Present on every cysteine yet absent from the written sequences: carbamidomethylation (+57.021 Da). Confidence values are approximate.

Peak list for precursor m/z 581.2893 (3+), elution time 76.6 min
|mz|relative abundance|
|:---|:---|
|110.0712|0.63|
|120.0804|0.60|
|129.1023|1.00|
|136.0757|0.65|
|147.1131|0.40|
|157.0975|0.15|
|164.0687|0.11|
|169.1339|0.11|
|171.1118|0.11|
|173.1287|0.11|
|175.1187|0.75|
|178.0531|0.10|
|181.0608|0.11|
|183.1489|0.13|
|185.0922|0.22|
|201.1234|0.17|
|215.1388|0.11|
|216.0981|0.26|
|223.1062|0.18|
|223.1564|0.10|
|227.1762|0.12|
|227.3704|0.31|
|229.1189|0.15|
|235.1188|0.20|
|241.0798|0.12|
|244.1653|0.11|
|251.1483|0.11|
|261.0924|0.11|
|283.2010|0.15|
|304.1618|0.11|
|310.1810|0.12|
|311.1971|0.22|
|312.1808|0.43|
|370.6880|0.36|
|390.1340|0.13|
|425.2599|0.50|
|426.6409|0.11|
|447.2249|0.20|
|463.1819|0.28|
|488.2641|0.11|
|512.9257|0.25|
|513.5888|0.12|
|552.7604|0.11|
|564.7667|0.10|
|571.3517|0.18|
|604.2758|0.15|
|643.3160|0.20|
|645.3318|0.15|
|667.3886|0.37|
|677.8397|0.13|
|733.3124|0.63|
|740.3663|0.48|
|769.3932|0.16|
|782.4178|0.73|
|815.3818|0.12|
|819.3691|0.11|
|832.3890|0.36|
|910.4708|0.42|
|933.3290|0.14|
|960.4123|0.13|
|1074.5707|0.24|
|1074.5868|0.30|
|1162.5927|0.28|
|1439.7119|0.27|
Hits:
* KSQMEEVQDELIHR [very high, 99%]
Modified residues: none | Calculated mass: 1740.8465 Da | Mass error: -0.2 ppm | Explained intensity: 34% | Bond coverage: 8 of 13 | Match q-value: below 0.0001 | From protein: Epidermal growth factor receptor kinase substrate 8 (EPS8, Q12929) | Precursor neutral mass: 1740.846 Da | Order taken from the database: K1-E5, E10-L11
Labelled peaks:
y1	175.1187
y2	312.1808
y3	425.2599
y5	667.3886
y6	782.4178
y7	910.4708
b5	604.2758
b6	733.3124
b7	832.3890
y7-NH3^2+	447.2249
b4-H2O^2+	229.1189
int MEE	390.1340
imm. H	110.0712

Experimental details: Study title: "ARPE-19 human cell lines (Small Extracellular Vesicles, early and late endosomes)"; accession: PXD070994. Origin (species): Homo sapiens. The study asks how LAMP2A, whose levels decline with aging, affects endosomal maturation, the protein content of endosomes and the exosome pathway in retinal pigment epithelial cells. Wild-type and knockout ARPE-19 cells were compared by label-free proteomics of small extracellular vesicles, early endosomes and late endosomes. Experimental condition: strain: ARPE-19; material: late endosomes; genotype: wild type. Peptides were generated by digestion with trypsin. MS/MS acquired on Q Exactive HF.